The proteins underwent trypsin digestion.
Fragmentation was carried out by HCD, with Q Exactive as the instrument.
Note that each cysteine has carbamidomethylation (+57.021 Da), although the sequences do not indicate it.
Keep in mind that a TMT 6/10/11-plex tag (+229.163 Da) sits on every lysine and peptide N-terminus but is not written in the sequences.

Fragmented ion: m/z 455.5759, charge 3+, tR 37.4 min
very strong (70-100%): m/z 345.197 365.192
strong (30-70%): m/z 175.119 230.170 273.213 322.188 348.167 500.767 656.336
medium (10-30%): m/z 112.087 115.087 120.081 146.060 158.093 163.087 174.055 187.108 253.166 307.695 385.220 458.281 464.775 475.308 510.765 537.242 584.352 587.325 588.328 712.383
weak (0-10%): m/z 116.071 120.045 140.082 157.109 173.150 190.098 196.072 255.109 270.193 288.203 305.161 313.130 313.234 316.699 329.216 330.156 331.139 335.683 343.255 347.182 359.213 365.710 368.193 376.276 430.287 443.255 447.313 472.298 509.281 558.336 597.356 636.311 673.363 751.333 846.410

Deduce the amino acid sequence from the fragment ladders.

A precursor at m/z 455.5759 with charge 3+ means a neutral mass of 1363.706 Da.

y series, read from the C-terminus, starting from water plus a proton (19.018):
y1 175.119: +156.101 = R
y2 365.192: +190.073 = W(+3.99)
y4 537.242: +172.050 = a mass that would fit D + G
y5 636.311: +99.069 = V
y6 751.333: +115.022 = D
From the final y ion to the full peptide (MH+): 613.38 = residues left unassigned

b series, reading in from the N-terminus, initial value a proton (1.007):
b1 345.197: +344.190 = D with the terminal +229.16
b2 458.281: +113.084 = L/I

b 458.281 plus y 751.333 differs from the neutral mass plus two protons by 156.11 = R

What the steps support is DLRDV<172.050>W[Trp->Kynurenin]R; they leave the rest open. L = Leu or Ile.

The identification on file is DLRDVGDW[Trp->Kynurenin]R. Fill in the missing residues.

GD weighs 172.048, for the gap of 172.050.
Peptide mass: 1363.705 Da (calculated).

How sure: 0.90
Explained peaks: 365.19 = y2, 345.20 = b1, 175.12 = y1, 348.17 = y2-NH3, 230.17 = tag ion, 500.77 = b7^2, 712.38 = b4-NH3, 158.09 = y1-NH3, 112.09 = immonium R-NH3, 458.28 = b2, 307.70 = b3^2, 385.22 = int. LRD, 510.77 = y8^2, 537.24 = y4, 443.26 = b6^2, 597.36 = b3-NH3, 157.11 = y1-H2O, 636.31 = y5, 270.19 = int. LR, 430.29 = a2, 347.18 = y2-H2O, 751.33 = y6